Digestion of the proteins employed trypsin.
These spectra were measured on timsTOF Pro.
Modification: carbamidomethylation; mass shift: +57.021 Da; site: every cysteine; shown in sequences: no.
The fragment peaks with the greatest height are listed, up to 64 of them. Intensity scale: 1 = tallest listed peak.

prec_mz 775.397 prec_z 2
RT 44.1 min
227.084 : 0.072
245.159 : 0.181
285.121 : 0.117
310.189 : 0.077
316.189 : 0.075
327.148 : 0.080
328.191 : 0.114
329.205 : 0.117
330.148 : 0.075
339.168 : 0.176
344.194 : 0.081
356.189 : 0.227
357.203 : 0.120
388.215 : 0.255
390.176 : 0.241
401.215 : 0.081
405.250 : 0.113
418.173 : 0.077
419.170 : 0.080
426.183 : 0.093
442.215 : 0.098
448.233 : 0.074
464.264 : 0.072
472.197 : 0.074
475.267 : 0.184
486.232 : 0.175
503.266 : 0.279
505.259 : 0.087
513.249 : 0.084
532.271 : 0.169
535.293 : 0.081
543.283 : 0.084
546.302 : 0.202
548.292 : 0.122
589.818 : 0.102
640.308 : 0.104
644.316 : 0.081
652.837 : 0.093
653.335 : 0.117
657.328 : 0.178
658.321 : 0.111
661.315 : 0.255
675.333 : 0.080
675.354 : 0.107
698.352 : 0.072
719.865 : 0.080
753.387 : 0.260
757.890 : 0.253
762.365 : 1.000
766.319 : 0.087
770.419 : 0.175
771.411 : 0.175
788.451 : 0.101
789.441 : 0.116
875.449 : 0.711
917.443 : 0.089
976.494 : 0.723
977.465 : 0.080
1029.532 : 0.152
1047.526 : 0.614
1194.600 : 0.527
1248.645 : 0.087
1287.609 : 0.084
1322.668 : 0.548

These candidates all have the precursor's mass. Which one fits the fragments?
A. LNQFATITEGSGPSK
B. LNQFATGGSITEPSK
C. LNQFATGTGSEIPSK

Result: A, LNQFATITEGSGPSK. Matched fragment ions of the b and y series: 12 for A, 8 for B and 9 for C.

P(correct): 99%
Marked peaks: 388.215 -> y4, 532.271 -> y6, 661.315 -> y7, 762.365 -> y8, 875.449 -> y9, 976.494 -> y10, 1047.526 -> y11, 1194.600 -> y12, 1322.668 -> y13, 356.189 -> b3, 503.266 -> b4, 675.354 -> b6, 1029.532 -> y11-H2O, 652.837 -> y13-H2O 2+, 339.168 -> b3-NH3, 486.232 -> b4-NH3, 657.328 -> b6-H2O, 658.321 -> b6-NH3, 770.419 -> b7-H2O, 771.411 -> b7-NH3, 328.191 -> a3, 475.267 -> a4, 316.189 -> internal TIT, 390.176 -> internal NQF, 653.335 -> y13-H2O 2+ 13C